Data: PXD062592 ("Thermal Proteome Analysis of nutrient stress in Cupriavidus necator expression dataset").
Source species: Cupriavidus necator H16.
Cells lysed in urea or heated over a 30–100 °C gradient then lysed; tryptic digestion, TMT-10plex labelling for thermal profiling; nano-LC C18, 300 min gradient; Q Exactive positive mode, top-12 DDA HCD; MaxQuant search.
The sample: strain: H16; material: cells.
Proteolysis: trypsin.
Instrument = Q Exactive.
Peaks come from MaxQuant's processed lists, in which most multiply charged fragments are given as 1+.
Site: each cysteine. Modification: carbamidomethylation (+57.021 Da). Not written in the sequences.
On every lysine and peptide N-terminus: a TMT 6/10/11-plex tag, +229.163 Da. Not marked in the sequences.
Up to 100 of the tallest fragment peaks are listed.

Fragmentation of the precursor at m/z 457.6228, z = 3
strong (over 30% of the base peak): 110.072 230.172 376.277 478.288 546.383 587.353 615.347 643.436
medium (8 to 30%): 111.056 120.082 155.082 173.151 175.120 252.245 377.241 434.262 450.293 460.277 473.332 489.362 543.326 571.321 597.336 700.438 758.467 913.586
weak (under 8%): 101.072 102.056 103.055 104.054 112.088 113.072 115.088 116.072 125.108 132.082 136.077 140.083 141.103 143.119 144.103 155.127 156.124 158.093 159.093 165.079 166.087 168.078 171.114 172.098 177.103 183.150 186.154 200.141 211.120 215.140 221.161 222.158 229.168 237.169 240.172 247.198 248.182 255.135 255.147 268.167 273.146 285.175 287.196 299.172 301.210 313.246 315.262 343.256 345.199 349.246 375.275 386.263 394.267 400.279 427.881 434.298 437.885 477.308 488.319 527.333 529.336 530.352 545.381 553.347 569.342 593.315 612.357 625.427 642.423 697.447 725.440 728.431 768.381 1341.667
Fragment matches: y1 (376.28); y2 (489.36); y3 (546.38); y4 (643.44); b1 (377.24); b2 (478.29); b3 (615.35); b4 (728.43); y4-H2O (625.43); b2-H2O (460.28); b3-H2O (597.34); b3-H2O^2 (299.17); a1 (349.25); a2 (450.29); a3 (587.35); a4 (700.44); int. GL-CO (143.12); int. PG (155.08); int. GL (171.11); int. IPG (268.17); immonium H (110.07); immonium F (120.08); whole tag (230.17)
Interpretation: FTHIPGLK [99%]
Formula: C60[13C]8H109N13[15N]2O14; Calculated monoisotopic mass: 1369.8488 Da; Precursor error: -1.6 ppm; Bond coverage: 7 of 7; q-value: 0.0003; Protein match: Acetoin:2,6-dichlorophenolindophenol oxidoreductase subunit beta (acoB, P27746); Location: 147-154; Termini: one end was not made by the enzyme; Stretches of unproven order: none